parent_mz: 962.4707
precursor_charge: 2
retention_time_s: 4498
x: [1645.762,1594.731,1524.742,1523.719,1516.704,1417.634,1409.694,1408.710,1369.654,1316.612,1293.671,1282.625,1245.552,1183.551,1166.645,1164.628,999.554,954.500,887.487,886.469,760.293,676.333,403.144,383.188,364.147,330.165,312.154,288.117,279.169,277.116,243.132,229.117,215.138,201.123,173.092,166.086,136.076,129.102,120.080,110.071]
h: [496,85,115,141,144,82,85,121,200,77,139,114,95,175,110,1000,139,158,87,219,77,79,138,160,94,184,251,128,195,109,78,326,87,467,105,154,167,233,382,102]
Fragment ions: 1164.628: y10 | 1645.762: b15 | 201.123: a2 | 120.080: immonium F | 229.117: b2 | 312.154: b3-H2O | 1369.654: b13 | 279.169: y2 | 330.165: b3 | 1183.551: b11 | 383.188: b4-H2O | 954.500: y8 | 166.086: y1 | 1516.704: b14 | 1523.719: y13 | 1293.671: y11 | 403.144: internal TADD | 288.117: internal TAD | 1408.710: y12 | 1282.625: b12 | 277.116: internal FE | 173.092: internal TA | 364.147: internal SFE | 215.138: internal IT | 676.333: b13-H2O(2+) | 243.132: internal EL | 760.293: b7
Call: DITADDEPLGRVSFELF (almost certain, 99%)
Mods: none
Bonds covered: 13 of 16
Protein match: Peptidyl-prolyl cis-trans isomerase A (Ppia, P17742)

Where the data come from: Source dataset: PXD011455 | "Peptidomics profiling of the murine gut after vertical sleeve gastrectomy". The sample is from Mus musculus. The study asks whether raised plasma GLP-1 and PYY after bariatric surgery come from changes in gut hormone production. Peptides were profiled in stomach, intestinal regions and pancreas of mice after vertical sleeve gastrectomy or sham surgery. Sample conditions: extract: 80% acetonitrile supernatant, HLB solid phase extraction, reduced and alkylated peptides. Protease treatment was omitted before the peptides were measured. The mass spectrometer was Q Exactive.